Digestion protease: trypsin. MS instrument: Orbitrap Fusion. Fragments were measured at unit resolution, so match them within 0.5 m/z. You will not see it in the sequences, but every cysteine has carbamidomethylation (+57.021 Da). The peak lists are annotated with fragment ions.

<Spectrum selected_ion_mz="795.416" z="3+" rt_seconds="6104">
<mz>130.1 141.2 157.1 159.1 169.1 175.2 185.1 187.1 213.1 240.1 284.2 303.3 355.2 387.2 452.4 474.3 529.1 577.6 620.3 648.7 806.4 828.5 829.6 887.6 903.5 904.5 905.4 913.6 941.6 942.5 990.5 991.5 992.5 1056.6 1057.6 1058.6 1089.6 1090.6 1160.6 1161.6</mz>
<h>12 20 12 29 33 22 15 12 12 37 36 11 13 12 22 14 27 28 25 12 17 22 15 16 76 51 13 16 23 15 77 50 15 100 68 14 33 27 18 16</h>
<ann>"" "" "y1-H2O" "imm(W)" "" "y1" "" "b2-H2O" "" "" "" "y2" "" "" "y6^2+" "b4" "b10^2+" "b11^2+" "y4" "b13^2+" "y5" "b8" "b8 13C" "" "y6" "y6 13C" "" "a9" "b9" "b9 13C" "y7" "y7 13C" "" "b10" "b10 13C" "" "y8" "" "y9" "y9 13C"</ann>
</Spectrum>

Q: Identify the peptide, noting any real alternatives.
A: FGLRPVTGIDPAAVSPWWMQR (confident)

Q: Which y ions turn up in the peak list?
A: y1, y2, y4, y5, y6, y7, y8 and y9.

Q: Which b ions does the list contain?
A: b4, b8, b9, b10, b11 and b13.